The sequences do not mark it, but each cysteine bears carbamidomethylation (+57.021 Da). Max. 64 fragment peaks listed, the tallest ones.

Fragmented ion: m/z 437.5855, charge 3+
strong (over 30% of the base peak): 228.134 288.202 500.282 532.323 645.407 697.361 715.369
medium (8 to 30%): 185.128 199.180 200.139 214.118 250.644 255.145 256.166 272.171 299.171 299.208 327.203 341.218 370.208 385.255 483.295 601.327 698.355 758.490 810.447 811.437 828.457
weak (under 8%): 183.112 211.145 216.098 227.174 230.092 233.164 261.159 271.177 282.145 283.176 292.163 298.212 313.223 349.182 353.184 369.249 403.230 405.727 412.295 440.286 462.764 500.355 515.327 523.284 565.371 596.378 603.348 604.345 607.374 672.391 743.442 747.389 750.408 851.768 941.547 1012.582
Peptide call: (carb)-IAAAILNTPDLR (firm, 99%)
Mass error: -0.6 ppm | Backbone bonds with an ion: 9 of 11 | Protein: Aspartate aminotransferase, mitochondrial (GOT2, P00505) | Position in protein: 326-337 | Measured neutral mass: 1309.735 Da
Assignments: internal AI 185.128 | internal IL-28 199.180 | a2 200.139 | internal AAA 214.118 | internal NT 216.098 | internal IL 227.174 | b2 228.134 | y4(2+) 250.644 | internal AAI 256.166 | a3 271.177 | y2 288.202 | y5-18(2+) 292.163 | internal AIL 298.212 | b3 299.171 | internal AAAI 327.203 | internal ILN 341.218 | y6-18(2+) 349.182 | internal AAIL 369.249 | b4 370.208 | y3 403.230 | y7-18(2+) 405.727 | y8-17(2+) 462.764 | b5 483.295 | y4 500.282 | b6 596.378 | y5 601.327 | y6-18 697.361 | y6-17 698.355 | y6 715.369 | y7-18 810.447 | y7-17 811.437 | y7 828.457 | y8 941.547 | y9 1012.582

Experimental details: Organism of origin: Homo sapiens. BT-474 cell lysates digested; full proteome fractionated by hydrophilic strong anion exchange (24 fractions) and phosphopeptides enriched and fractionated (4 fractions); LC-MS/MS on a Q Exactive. Recorded for this sample: strain: BT-474; material: cultured breast cancer cells; extract: full proteome, hydrophilic strong anion exchange fractionation; fraction: 5. The protein sample was treated with trypsin for digestion. Frag. method: HCD.